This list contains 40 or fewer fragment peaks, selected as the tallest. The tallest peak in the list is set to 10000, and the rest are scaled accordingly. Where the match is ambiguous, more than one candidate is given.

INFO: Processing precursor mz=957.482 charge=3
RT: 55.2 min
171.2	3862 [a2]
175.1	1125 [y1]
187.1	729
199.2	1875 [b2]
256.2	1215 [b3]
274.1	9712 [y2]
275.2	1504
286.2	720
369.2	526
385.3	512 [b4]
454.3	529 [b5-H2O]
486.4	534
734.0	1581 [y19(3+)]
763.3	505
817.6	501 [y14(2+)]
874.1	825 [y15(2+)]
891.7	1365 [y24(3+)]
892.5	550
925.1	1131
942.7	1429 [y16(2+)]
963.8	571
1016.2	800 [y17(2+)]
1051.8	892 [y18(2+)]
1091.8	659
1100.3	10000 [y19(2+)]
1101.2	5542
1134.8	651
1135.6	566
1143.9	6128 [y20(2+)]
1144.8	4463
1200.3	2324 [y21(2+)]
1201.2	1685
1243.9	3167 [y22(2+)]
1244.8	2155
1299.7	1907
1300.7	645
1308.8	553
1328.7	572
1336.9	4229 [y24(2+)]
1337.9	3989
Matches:
- VVGESLSPAFHLQLEESTGSREQDVR, probability 0.99
Modifications: none | Elemental formula: C122H196N36O44 | Theoretical neutral mass: 2869.4206 Da | Intensity explained: 63% | Bonds covered: 13 of 25 | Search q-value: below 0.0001 | Species: Homo sapiens

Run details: Source organism: Homo sapiens. Conditions of this sample: strain: HEK; material: cell lysate; extract: GFP-Trap immunoprecipitation, on-bead trypsin/LysC digest; time: 2 days after transfection. Protein cleavage by trypsin. The peptide ions were fragmented by HCD; the mass spectrometer was Orbitrap Fusion. Low-resolution MS/MS; allow 0.5 m/z on fragment masses.